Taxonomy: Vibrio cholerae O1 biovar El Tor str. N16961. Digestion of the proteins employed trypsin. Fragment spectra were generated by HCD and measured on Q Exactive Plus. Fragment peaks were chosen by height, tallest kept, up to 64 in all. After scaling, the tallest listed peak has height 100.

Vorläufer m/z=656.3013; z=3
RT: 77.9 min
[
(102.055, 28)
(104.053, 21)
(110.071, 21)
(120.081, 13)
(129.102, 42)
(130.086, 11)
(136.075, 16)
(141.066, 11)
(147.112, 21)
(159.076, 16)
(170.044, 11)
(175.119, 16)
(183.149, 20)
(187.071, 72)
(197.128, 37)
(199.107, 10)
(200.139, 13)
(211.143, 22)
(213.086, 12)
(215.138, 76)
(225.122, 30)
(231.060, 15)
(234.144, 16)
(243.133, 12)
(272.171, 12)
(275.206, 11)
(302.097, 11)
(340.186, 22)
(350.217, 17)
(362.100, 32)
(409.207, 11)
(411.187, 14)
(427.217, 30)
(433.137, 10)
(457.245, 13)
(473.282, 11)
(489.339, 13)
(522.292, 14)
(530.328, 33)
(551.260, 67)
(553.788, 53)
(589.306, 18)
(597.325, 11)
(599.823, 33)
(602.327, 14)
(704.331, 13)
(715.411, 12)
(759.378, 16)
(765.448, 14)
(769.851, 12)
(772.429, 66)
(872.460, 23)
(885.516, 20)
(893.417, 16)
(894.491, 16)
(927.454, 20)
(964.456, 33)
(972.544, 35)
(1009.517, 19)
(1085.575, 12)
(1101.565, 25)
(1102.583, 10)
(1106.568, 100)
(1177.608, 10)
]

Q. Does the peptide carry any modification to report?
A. Nope.

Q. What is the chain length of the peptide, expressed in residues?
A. Peptide length = 17 residues.

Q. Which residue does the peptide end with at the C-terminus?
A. The residue is lysine (K).

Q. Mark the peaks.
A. 147.112 = y1 +K, 275.206 = y2 +K, 489.339 = y4 +TL, 765.448 = y6 +FE, 894.491 = y7 +E, 1009.517 = y8 +D, 1106.568 = y9 +P, 553.788 = y9^2, 1177.608 = y10 +A, 589.306 = y10^2, 704.331 = y12^2 +DD, 769.851 = y13^2 +M, 243.133 = b2 +EL, 129.102 = y1-H2O, 130.086 = y1-NH3, 225.122 = b2-H2O, 411.187 = b4-H2O, 102.055 = a1, 215.138 = a2, 302.097 = int DDA, 362.100 = int MDD, 433.137 = int GEMD, 104.053 = Imm-M, 120.081 = Imm-F

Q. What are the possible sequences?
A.
1) ELGEMDDAPDEFETLKK (confidence 0.99)